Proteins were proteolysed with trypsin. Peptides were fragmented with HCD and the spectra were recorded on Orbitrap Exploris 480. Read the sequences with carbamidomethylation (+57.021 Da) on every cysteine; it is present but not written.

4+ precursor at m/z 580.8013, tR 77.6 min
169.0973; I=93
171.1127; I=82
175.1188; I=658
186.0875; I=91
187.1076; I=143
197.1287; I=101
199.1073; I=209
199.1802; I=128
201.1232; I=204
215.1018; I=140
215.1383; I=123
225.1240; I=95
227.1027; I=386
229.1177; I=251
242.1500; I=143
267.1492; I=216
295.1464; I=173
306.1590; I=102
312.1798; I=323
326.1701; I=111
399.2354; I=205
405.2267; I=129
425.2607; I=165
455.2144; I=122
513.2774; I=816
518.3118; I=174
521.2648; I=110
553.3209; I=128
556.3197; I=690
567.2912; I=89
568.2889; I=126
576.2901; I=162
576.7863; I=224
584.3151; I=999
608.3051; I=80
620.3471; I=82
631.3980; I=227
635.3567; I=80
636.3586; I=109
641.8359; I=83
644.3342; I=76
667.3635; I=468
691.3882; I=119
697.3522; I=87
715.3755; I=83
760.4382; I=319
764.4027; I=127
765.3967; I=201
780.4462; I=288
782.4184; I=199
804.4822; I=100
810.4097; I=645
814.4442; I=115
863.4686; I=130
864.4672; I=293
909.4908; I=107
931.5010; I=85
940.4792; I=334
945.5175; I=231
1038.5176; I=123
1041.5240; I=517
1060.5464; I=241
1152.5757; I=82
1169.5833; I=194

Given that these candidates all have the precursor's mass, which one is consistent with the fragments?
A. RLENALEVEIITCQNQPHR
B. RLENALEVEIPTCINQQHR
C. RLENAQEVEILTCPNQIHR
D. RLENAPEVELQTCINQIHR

RLENAPEVELQTCINQIHR, candidate D.

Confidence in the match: 99%
Annotation:
y(1) 175.1188
y(2) 312.1798
y(3) 425.2607
y(4) 553.3209
y(5) 667.3635
y(6) 780.4462
y(7) 940.4792
y(8) 1041.5240
y(8)^2 521.2648
y(9) 1169.5833
y(10)^2 641.8359
b(3) 399.2354
b(4) 513.2774
b(5) 584.3151
b(7) 810.4097
b(9) 1038.5176
y(9)-NH3^2 576.7863
y(11)-H2O^2 697.3522
b(5)-NH3 567.2912
a(5) 556.3197
a(7) 782.4184
AP internal 169.0973
NA internal 186.0875
PE-CO internal 199.1073
EV-CO internal 201.1232
PE internal 227.1027
EV internal 229.1177
LQ internal 242.1500
PEV internal 326.1701
PEVE internal 455.2144